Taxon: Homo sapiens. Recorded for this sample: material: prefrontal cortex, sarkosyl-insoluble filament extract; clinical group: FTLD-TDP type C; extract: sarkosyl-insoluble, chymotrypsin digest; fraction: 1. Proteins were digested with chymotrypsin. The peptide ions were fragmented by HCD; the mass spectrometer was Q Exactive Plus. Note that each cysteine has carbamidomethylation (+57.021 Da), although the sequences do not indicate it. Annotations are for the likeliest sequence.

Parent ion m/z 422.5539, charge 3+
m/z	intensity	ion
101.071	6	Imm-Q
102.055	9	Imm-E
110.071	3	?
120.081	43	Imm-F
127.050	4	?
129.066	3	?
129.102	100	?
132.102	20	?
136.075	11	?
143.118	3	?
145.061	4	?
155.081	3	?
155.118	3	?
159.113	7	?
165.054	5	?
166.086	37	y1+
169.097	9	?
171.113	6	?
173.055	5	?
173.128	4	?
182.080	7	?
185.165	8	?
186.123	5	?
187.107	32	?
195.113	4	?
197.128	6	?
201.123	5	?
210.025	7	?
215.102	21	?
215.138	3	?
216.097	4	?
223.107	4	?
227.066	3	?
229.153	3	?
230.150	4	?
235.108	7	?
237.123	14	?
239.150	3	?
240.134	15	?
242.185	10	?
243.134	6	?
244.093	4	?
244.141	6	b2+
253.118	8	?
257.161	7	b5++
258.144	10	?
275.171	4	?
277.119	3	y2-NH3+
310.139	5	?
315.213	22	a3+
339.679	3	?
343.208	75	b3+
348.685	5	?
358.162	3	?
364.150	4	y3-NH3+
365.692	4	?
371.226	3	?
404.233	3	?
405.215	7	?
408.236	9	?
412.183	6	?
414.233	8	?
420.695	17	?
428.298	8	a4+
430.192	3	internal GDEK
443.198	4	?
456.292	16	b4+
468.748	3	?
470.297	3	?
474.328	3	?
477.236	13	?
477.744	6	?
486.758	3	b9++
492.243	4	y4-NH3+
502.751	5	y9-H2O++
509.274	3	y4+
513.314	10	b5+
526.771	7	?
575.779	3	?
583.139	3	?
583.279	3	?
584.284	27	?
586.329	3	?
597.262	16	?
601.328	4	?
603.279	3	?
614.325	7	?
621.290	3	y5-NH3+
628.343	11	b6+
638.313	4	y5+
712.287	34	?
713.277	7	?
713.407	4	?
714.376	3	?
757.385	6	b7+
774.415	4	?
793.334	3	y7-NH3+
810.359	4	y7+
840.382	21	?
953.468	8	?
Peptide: RSVLGDEKSQF
ID confidence: almost certain
Formula: C54H88N16O19
Theoretical neutral mass: 1264.6412 Da
Bond coverage: 8 of 10
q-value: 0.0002
Source protein: Citron Rho-interacting kinase (CIT, O14578)
Precursor neutral mass: 1264.640 Da
Residues the ladder does not order: R1-S2, K8-S9